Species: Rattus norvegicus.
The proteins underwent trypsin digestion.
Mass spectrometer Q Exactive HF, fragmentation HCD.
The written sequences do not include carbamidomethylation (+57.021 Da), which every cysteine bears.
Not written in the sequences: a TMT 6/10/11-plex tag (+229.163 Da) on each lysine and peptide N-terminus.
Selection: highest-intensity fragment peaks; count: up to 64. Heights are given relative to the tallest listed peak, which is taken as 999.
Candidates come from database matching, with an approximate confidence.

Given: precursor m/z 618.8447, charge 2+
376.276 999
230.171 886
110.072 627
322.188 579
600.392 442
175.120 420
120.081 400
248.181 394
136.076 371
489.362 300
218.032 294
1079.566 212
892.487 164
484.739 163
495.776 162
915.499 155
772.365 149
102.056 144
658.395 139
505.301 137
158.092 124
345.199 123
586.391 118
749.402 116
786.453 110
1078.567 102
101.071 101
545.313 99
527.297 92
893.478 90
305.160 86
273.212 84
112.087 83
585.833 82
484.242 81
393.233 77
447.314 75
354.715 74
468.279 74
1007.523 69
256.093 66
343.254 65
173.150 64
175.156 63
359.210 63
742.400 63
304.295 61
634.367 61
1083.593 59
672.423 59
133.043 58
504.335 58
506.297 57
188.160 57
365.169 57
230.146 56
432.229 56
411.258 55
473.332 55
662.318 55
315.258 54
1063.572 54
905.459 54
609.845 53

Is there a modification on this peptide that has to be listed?
No.

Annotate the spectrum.
101.071: imm(Q)
102.056: imm(E)
112.087: imm(R-NH3)
120.081: imm(F)
158.092: y1-NH3
175.120: y1
230.171: intact tag
305.160: y2-NH3
322.188: y2
345.199: b1
432.229: b2
527.297: b3-H2O
545.313: b3
609.845: parent-H2O^2
658.395: b4
786.453: b5
892.487: y7
915.499: b6

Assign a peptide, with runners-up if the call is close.
DSLLQEFR (confidence 99%)